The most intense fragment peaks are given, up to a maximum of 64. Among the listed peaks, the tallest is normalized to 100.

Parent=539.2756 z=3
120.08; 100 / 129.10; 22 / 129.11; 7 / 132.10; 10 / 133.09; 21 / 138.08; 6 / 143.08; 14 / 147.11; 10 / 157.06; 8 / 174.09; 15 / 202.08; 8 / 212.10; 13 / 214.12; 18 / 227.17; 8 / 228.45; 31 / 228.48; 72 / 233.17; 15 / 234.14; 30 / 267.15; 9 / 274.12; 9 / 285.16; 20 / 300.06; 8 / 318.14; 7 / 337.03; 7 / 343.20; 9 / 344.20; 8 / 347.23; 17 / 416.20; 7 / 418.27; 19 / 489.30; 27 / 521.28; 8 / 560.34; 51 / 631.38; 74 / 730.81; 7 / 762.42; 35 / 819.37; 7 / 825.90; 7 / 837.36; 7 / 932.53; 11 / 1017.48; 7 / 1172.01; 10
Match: NSTSFFGLMAAAALSK
Confidence: almost certain, 99%
Mods: none; Formula: C72H114N18O22S; Share of listed intensity explained: 63%; Bond coverage: 10 of 15; Neutral mass: 1614.805 Da; Residues whose order the peaks leave open: N1-S2, T3-F6, G7-L8
Peak assignments: 120.08 (imm(F)), 631.38 (y7), 560.34 (y6), 762.42 (y8), 234.14 (y2), 489.30 (y5), 129.10 (y1-H2O), 285.16 (int AAAA), 418.27 (y4), 214.12 (int AAA), 347.23 (y3), 174.09 (a2), 143.08 (int AA), 932.53 (y10), 147.11 (y1), 274.12 (int MAA), 343.20 (int AALS), 202.08 (b2)

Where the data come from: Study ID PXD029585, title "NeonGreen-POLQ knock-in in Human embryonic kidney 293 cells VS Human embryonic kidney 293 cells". The origin of the sample is Homo sapiens. Pull-down of endogenously NeonGreen-tagged DNA polymerase theta (Polθ) from nuclear extracts of HEK-293T knock-in cells to identify its binding partners, compared with the same beads incubated in extracts of untagged parental HEK cells. The study addresses how Polθ repairs DNA double-strand breaks in mitosis and interacts with homologous recombination proteins; three independent experiments were analysed. Sample details: strain: HEK-293T; material: nuclear extract; extract: mNeonGreen-Trap immunoprecipitation. The digestion used trypsin. The fragmentation method was HCD, and the measurements were made on Orbitrap Exploris 480.